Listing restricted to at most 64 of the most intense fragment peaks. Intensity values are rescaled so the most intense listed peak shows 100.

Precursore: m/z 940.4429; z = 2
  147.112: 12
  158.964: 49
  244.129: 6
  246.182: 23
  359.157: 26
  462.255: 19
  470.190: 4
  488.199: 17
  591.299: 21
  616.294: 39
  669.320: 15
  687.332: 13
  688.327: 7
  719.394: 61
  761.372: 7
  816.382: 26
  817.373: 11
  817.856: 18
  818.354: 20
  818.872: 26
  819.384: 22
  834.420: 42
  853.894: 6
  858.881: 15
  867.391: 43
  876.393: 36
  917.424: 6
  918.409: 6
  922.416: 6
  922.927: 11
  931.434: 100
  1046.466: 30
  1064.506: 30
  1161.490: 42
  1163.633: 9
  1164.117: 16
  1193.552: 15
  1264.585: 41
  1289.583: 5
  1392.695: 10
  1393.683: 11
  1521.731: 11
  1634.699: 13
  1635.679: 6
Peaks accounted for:
- y1 +K, 147.11
- y2 +V, 246.18
- y4 +SE, 462.26
- y5 +E, 591.30
- y6 +K, 719.39
- y7 +D, 834.42
- y9 +TE, 1064.51
- y10 +E, 1193.55
- y11 +A, 1264.59
- y12 +K, 1392.70
- y13 +E, 1521.73
- y13++, 761.37
- y14++ +D, 818.87
- y15++ +D, 876.39
- b2 +KD, 244.13
- b3 +D, 359.16
- b4 +E, 488.20
- b5 +K, 616.29
- b6 +A, 687.33
- b7 +E, 816.38
- b8 +T, 917.42
- b9 +E, 1046.47
- b10 +D, 1161.49
- b11 +K, 1289.58
- b14 +ESE, 1634.70
- b14++, 817.86
- b15++ +V, 867.39
- y12-NH3++, 688.33
- b4-H2O, 470.19
- b6-H2O, 669.32
- b15-NH3++, 858.88
- parent-H2O++, 931.43
- b14++ M+1, 818.35
Top candidate: KDDEKAETEDKESEVK
Match probability: 99%
Calculated mass: 1878.8694 Da
Intensity explained: 84%

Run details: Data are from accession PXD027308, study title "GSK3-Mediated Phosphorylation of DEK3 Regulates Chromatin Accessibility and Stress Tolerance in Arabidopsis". Organism(s): Arabidopsis thaliana. 10-day-old seedlings formaldehyde cross-linked; nuclei isolated, chromatin sonicated; anti-GFP immunoprecipitation; glycine elution, trypsin digestion; nanoLC (UltiMate 3000, 2 h gradient) on Q Exactive. Recorded for this sample: material: seedling nuclei; time: 10 days old; genotype: DEK3-GFP wild type; treatment: GFP immunoprecipitation; extract: anti-GFP pull-down of cross-linked nuclear extract. Enzyme: trypsin. Which instrument and fragmentation? Q Exactive and HCD.